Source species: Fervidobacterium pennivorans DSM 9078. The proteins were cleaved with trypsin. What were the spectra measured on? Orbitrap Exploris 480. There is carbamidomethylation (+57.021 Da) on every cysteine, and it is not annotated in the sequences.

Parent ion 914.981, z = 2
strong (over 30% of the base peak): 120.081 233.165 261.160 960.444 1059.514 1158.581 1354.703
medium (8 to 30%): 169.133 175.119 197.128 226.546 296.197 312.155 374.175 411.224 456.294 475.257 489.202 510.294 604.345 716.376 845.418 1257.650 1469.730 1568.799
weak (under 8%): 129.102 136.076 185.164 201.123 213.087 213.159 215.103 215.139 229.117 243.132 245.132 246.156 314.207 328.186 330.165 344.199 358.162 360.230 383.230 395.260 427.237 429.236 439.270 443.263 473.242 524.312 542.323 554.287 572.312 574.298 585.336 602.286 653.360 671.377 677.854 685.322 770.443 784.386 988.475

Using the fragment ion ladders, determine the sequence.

For precursor m/z 914.981 and charge 2+: neutral mass 1827.947 Da.

Beginning at water plus a proton (19.018), read the y ions from the C-terminus:
y1 175.119: +156.101 = R
y2 246.156: +71.037 = A
y4 456.294: +210.138 = a gap that could be L/I + P
y5 585.336: +129.042 = E
y6 716.376: +131.040 = M
y7 845.418: +129.042 = E
y8 960.444: +115.026 = D
y9 1059.514: +99.070 = V
y10 1158.581: +99.067 = V
y11 1257.650: +99.069 = V
y12 1354.703: +97.053 = P
y13 1469.730: +115.027 = D
y14 1568.799: +99.069 = V
From the final y ion to the full peptide (MH+): 260.16 = a gap that could be F + L/I

b series (read from the N-terminus; start 1.007, a proton):
b2 261.160: +260.153 = a gap that could be F + L/I
b3 360.230: +99.070 = V
b4 475.257: +115.027 = D
b5 572.312: +97.055 = P
b6 671.377: +99.065 = V
b7 770.443: +99.066 = V

Partial sequence: (260.153 Da)VDPVVVDEME(210.138 Da)AR.

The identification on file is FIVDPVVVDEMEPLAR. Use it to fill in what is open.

The gap of 260.153 is FI, calculated 260.152.
The gap of 210.138 is PL, calculated 210.137.
Whole peptide: calculated 1827.944 Da, measured 1827.947.

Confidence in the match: 99%
Interpreted peaks: 120.081 [imm F], 169.133 [int(PV-28)], 175.119 [y1], 185.164 [int(IV-28)], 197.128 [int(PV)], 213.087 [int(DP)], 213.159 [int(IV)], 215.103 [int(VD)], 233.165 [a2], 246.156 [y2], 261.160 [b2], 296.197 [int(PVV)], 312.155 [int(VDP)], 328.186 [int(IVD)], 360.230 [b3], 411.224 [int(VDPV)], 439.270 [y4-17], 456.294 [y4], 475.257 [b4], 510.294 [int(PVVVD)], 572.312 [b5], 585.336 [y5], 653.360 [b6-18], 671.377 [b6], 677.854 [y12^2], 716.376 [y6], 770.443 [b7], 845.418 [y7], 960.444 [y8], 1059.514 [y9], 1158.581 [y10], 1257.650 [y11], 1354.703 [y12], 1469.730 [y13], 1568.799 [y14]